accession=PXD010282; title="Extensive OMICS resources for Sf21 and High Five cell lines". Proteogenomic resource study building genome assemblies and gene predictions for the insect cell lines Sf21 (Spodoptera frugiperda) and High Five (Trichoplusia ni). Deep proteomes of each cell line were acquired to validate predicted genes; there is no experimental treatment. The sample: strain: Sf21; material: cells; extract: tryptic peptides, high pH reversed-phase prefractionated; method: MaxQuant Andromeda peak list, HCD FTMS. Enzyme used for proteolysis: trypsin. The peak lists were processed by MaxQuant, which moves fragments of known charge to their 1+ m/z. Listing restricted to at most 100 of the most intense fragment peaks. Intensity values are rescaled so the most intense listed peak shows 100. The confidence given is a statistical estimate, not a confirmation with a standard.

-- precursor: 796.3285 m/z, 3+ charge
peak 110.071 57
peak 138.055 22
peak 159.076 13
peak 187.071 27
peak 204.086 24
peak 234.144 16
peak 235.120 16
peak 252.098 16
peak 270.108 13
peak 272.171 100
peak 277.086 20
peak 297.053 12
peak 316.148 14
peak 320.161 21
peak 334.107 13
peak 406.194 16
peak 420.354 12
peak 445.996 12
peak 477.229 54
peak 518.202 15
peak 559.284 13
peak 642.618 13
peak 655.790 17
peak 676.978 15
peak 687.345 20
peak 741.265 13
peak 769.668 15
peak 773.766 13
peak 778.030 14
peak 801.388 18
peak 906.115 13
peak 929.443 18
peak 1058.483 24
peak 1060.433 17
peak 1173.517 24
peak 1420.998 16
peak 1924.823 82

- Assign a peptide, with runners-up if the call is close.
  DAM(ox)EPHQDHHDEGANQASEPR (99%)

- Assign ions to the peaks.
  110.07  H immonium
159.08  a2
187.07  b2
235.12  PH internal
270.11  b3-CH4SO
272.17  y2
277.09  M(ox)E internal
334.11  b3
559.28  y5
655.79  y12(2+)
687.35  y6
801.39  y7
929.44  y9
1058.48  y10
1173.52  y11
1924.82  y17

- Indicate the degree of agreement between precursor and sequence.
  Computed m/z 796.3282, giving +0.3 ppm error.

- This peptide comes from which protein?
  Kinesin light chain (LOC118267466, A0A9R0EUW0, Spodoptera frugiperda), residues 521 to 541.